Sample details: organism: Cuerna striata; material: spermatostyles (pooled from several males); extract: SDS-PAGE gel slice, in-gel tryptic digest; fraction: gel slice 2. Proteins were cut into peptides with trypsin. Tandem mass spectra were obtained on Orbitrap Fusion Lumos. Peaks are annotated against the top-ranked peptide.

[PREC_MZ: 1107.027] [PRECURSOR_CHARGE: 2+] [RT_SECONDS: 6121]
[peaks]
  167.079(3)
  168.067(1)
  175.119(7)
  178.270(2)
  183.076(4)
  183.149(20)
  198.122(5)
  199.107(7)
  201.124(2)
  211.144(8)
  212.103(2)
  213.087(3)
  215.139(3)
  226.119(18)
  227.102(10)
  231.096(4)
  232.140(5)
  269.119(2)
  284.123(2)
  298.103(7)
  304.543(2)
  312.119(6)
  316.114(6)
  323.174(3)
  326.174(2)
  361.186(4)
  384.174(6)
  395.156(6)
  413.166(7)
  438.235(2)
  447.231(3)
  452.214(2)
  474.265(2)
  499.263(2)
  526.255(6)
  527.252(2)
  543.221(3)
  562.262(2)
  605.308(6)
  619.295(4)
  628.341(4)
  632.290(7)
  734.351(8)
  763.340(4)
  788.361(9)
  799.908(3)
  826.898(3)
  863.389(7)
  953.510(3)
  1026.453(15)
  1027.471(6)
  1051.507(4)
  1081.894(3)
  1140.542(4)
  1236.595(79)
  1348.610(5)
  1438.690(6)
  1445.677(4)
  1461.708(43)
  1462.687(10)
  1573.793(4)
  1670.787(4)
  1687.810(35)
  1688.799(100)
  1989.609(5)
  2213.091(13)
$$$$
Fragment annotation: 175.12 -> y1 +R, 232.14 -> y2 +G, 361.19 -> y3 +E, 474.27 -> y4 +L, 605.31 -> y5 +M, 734.35 -> y6 +E, 863.39 -> y7 +E, 1026.45 -> y8 +Y, 1236.60 -> y10 +PL, 1461.71 -> y12 +PQ, 1687.81 -> y14 +PE, 316.11 -> b3 +EAD, 413.17 -> b4 +P, 526.26 -> b5 +I, 1670.79 -> y14-NH3, 183.08 -> b2-H2O, 298.10 -> b3-H2O, 395.16 -> b4-H2O, 1462.69 -> b13-NH3, 183.15 -> internal PI-CO, 198.12 -> internal PQ-CO, 199.11 -> internal PE-CO, 211.14 -> internal PI, 213.09 -> internal DP, 226.12 -> internal PQ, 227.10 -> internal PE, 284.12 -> internal ADP, 323.17 -> internal PQP, 452.21 -> internal PEPQ, 632.29 -> internal PLYEE
Assignment: EADPIPEPQPLYEEMLEGR (high, 99%)
PTMs: none
Chemical formula: C97H149N23O34S
Matched intensity: 60%
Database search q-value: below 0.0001
Protein match: EF-hand domain-containing protein (g.40042, A0A1B6FG69)
Residues: 144-162
Neutral mass: 2212.039 Da
Residues whose order the peaks leave open: E1-D3, P6-E7, P8-Q9, P10-L11